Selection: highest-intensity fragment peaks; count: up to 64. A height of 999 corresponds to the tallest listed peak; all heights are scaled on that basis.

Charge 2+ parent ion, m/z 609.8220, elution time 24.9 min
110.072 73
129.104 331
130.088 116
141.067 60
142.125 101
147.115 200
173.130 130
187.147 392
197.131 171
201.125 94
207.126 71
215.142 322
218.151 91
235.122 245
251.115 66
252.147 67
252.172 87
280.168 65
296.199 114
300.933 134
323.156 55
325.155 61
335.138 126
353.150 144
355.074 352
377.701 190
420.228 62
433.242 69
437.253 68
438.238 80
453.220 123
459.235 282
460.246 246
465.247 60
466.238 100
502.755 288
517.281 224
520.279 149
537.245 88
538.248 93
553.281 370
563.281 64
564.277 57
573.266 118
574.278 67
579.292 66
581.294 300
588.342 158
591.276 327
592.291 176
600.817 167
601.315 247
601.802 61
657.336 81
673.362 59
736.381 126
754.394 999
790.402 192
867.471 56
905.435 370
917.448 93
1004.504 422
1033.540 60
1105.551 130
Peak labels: 129.104 y1-H2O; 130.088 y1-NH3; 147.115 y1; 187.147 a2; 197.131 b2-H2O; 215.142 b2; 296.199 b3-H2O; 453.220 y8^2; 460.246 y4; 502.755 y9^2; 553.281 y10^2; 588.342 y5; 600.817 p-H2O^2; 601.315 p-H2O^2+i; 790.402 y7; 905.435 y8; 1004.504 y9; 1105.551 y10
Proposed sequence: ITVDSDKPSEK
Confidence in the match: high
Mods: none
Mass error: +12.7 ppm
Matched intensity: 41%
Backbone bonds with an ion: 7 of 10
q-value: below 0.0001
Neutral mass: 1217.629 Da
Order not fixed by the main ion series: S5-D6, P8-E10

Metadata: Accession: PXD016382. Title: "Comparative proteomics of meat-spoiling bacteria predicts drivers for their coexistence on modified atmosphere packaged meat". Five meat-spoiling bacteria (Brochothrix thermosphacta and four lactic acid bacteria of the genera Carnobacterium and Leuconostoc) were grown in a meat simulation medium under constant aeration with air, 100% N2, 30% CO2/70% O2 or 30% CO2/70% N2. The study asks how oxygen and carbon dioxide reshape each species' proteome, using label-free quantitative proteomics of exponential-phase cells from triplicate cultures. Protein digestion was performed with trypsin. Which instrument and fragmentation? Q Exactive HF-X and HCD.